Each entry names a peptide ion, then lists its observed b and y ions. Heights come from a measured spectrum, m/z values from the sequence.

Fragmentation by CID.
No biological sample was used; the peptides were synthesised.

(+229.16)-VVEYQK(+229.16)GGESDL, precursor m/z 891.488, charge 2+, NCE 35
329.239 12 "b_1"
428.307 10 "b_2"
557.350 20 "b_3"
603.368 24 "b_6++"
631.879 8 "b_7++"
660.390 10 "b_8++"
720.413 10 "b_4"
724.911 28 "b_9++"
727.372 2 "y_11++"
768.427 9 "b_10++"
825.941 100 "b_11++"
848.472 10 "b_5"
934.504 9 "y_7"
1062.563 5 "y_8"
1205.729 3 "b_6"
1225.626 17 "y_9"
1354.669 12 "y_10"
1453.737 19 "y_11"

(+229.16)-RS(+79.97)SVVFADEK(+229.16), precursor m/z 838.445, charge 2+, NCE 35
376.276 20 "y_1"
386.271 9 "b_1"
505.318 100 "y_2"
586.289 1 "b_8++"
620.345 10 "y_3"
640.302 2 "b_3"
650.810 4 "b_9++"
691.382 12 "y_4"
739.370 10 "b_4"
937.519 17 "y_6"
985.507 10 "b_6"
1036.588 7 "y_7"
1056.544 6 "b_7"
1123.620 15 "y_8"
1171.571 69 "b_8"
1290.618 6 "y_9"
1300.614 10 "b_9"

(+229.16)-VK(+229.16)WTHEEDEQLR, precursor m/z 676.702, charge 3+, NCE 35
288.203 1 "y_2"
329.239 3 "b_1"
343.752 7 "b_2++"
416.262 7 "y_3"
436.792 8 "b_3++"
459.712 1 "y_7++"
487.315 19 "b_4++"
528.241 8 "y_8++"
545.304 42 "y_4"
555.845 18 "b_5++"
578.765 4 "y_9++"
620.366 26 "b_6++"
660.331 12 "y_5"
684.887 9 "b_7++"
686.497 3 "b_2"
742.401 100 "b_8++"
789.374 13 "y_6"
806.922 18 "b_9++"
850.434 16 "y_11++"
870.951 27 "b_10++"
872.576 4 "b_3"
918.416 18 "y_7"
927.494 21 "b_11++"
973.624 3 "b_4"
1055.475 11 "y_8"
1156.523 5 "y_9"
1342.602 2 "y_10"

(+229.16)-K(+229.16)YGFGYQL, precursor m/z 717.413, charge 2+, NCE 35
477.794 8 "b_4++"
506.305 14 "b_5++"
587.428 41 "b_1"
587.837 4 "b_6++"
651.866 100 "b_7++"
684.335 1 "y_6"
750.491 4 "b_2"
807.513 3 "b_3"
847.398 3 "y_7"
954.581 4 "b_4"
1011.603 5 "b_5"
1174.666 11 "b_6"

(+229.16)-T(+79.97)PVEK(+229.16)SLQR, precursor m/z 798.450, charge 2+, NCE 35
303.178 6 "y_2"
411.184 33 "b_1"
416.262 2 "y_3"
495.301 1 "y_6++"
503.294 7 "y_4"
593.361 37 "y_8++"
607.305 22 "b_3"
711.394 3 "b_8++"
736.348 20 "b_4"
860.552 17 "y_5"
989.594 8 "y_6"
1093.606 3 "b_5"
1185.715 100 "y_8"
1421.781 7 "b_8"

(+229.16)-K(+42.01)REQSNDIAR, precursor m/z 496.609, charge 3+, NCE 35
175.119 7 "y_1"
246.156 2 "y_2"
278.692 3 "b_2++"
343.213 4 "b_3++"
359.240 32 "y_3"
400.276 4 "b_1"
407.243 3 "b_4++"
450.759 3 "b_5++"
466.725 2 "y_8++"
474.267 9 "y_4"
507.780 4 "b_6++"
544.776 1 "y_9++"
556.377 6 "b_2"
565.294 100 "b_7++"
588.310 5 "y_5"
621.836 15 "b_8++"
657.354 33 "b_9++"
675.342 6 "y_6"
803.401 2 "y_7"
932.443 1 "y_8"